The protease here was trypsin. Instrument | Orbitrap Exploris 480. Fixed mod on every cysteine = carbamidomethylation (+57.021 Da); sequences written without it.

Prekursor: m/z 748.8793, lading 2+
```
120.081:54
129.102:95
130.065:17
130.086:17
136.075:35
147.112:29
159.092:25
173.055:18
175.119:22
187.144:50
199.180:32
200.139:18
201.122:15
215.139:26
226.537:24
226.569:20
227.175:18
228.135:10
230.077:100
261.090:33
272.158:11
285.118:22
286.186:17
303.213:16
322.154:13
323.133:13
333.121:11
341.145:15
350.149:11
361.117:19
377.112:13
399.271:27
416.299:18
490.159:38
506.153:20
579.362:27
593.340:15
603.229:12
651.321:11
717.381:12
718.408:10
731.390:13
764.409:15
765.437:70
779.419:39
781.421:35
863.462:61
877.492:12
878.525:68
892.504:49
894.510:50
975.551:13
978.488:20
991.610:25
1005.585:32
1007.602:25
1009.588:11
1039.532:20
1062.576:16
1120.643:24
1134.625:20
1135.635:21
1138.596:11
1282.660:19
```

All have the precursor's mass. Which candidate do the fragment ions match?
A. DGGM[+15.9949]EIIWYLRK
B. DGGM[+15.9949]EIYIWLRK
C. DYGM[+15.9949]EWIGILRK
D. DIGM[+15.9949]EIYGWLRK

DGGM[+15.9949]EIIWYLRK, choice A.

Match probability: 0.99
What each peak is: 129.10 = y1-H2O; 130.09 = y1-NH3; 136.08 = imm Y; 147.11 = y1; 159.09 = imm W; 173.06 = b2; 230.08 = b3; 286.19 = y2-NH3; 303.21 = y2; 377.11 = b4; 399.27 = y3-NH3; 416.30 = y3; 506.15 = b5; 579.36 = y4; 765.44 = y5; 878.53 = y6; 991.61 = y7; 1120.64 = y8